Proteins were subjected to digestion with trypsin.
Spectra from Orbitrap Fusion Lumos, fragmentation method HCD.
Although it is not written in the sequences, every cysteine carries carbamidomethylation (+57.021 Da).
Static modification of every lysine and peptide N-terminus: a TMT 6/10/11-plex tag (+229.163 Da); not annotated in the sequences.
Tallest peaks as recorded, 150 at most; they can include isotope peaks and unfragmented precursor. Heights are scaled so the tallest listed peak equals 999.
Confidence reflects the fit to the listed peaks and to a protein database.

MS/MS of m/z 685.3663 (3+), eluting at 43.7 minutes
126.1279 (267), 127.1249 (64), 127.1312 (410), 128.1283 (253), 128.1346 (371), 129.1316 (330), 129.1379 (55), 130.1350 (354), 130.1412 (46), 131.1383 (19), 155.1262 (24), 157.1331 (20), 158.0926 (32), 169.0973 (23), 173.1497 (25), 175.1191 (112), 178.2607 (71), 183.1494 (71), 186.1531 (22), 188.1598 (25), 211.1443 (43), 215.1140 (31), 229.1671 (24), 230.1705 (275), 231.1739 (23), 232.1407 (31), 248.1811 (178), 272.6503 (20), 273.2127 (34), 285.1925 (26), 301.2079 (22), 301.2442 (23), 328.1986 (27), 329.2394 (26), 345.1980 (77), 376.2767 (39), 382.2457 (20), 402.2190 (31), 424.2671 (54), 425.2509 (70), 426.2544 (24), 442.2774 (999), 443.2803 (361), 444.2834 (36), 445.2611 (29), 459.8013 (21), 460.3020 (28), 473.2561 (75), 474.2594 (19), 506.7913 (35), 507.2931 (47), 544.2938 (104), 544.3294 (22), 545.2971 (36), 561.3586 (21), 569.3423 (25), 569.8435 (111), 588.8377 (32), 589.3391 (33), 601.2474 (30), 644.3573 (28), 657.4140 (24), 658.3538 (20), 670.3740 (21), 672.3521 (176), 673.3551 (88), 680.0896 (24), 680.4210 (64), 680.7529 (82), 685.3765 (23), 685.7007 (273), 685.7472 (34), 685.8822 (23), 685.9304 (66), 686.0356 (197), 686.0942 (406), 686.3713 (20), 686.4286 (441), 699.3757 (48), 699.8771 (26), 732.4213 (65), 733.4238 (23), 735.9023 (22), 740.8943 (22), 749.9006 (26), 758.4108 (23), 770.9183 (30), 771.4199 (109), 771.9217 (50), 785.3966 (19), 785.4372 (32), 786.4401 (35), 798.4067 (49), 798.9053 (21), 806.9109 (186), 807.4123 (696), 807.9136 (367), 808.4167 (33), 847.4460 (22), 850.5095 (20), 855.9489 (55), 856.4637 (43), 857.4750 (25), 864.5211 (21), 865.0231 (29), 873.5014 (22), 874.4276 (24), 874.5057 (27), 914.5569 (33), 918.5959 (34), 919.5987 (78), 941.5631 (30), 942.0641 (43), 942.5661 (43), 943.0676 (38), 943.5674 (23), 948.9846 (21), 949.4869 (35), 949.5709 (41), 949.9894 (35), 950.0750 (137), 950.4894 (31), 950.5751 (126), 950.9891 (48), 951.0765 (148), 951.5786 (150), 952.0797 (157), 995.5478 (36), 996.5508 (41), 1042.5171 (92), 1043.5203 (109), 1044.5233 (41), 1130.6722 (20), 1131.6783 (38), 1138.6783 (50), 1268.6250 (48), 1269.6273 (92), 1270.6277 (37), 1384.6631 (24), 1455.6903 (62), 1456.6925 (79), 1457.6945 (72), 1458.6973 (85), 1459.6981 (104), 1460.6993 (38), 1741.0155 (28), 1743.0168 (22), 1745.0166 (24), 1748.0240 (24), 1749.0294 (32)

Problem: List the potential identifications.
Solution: {"DGAAQLARPASETDPLGR": "99%"}

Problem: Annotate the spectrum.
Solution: 442.2774 = y(4), 127.1312 = reporter, 128.1346 = reporter, 443.2803 = y(4) 13C, 130.1350 = reporter, 129.1316 = reporter, 230.1705 = whole tag, 126.1279 = reporter, 128.1283 = reporter, 806.9109 = b(14) 2+, 672.3521 = b(5), 175.1191 = y(1), 1043.5203 = y(10) 13C, 544.2938 = b(4), 1042.5171 = y(10), 673.3551 = b(5) 13C, 345.1980 = b(1), 473.2561 = b(3), 425.2509 = y(4)-NH3, 127.1249 = reporter, 129.1379 = reporter, 424.2671 = y(4)-H2O, 130.1412 = reporter, 1044.5233 = y(10) 13C2, 996.5508 = b(8)-NH3 13C, 995.5478 = b(8)-NH3, 444.2834 = y(4) 13C2, 545.2971 = b(4) 13C, 506.7913 = b(8) 2+, 158.0926 = y(1)-NH3, 785.4372 = b(6), 402.2190 = b(2), 215.1140 = y(2)-NH3, 232.1407 = y(2), 601.2474 = int PASETD, 445.2611 = a(3), 644.3573 = a(5), 328.1986 = y(3)-NH3, 874.4276 = y(8), 426.2544 = y(4)-NH3 13C, 231.1739 = whole tag 13C, 658.3538 = y(6), 131.1383 = reporter, 474.2594 = b(3) 13C

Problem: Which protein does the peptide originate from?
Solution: E3 ubiquitin-protein ligase RNF114 (H671_6g16002, A0A061HYS2), residues 10 to 27 (not unique: other genes encoding it, 1).